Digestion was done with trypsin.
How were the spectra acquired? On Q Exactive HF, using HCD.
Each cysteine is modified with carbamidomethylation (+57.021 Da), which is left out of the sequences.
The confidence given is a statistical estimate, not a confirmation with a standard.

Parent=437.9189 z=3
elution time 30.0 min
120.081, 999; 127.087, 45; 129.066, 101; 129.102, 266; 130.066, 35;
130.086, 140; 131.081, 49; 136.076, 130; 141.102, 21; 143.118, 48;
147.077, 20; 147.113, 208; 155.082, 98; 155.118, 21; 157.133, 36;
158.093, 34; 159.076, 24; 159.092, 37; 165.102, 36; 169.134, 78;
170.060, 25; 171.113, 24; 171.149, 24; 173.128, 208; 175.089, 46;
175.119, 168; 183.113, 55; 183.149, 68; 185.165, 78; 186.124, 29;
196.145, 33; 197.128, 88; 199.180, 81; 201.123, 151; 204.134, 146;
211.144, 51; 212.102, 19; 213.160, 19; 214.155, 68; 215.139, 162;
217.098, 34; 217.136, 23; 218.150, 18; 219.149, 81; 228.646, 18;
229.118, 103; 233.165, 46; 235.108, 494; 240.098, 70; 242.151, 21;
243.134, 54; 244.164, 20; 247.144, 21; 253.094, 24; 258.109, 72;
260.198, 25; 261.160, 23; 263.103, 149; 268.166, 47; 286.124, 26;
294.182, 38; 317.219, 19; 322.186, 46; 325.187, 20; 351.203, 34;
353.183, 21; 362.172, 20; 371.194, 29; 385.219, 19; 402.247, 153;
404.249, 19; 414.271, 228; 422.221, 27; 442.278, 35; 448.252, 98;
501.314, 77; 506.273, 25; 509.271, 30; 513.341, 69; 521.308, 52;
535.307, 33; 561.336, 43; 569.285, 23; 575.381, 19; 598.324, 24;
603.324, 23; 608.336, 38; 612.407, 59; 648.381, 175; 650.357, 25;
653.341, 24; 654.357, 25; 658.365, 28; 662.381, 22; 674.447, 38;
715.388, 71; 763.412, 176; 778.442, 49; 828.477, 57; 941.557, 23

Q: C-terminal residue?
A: The residue is lysine (K).

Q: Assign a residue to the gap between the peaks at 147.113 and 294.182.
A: Gap of 147.069 observed, consistent with residue mass 147.068 for phenylalanine (F).

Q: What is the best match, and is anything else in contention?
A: IEQILGHGGLFK, very high

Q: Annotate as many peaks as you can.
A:
mz,ion
120.081,immonium F
129.102,y1-H2O
130.086,y1-NH3
147.113,y1
204.134,y3²⁺
215.139,a2
243.134,b2
261.160,y5²⁺
294.182,y2
353.183,b3-H2O
371.194,b3
521.308,y5
535.307,y10²⁺
658.365,y6
715.388,y7
828.477,y8
941.557,y9

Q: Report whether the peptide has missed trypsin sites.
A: It has none.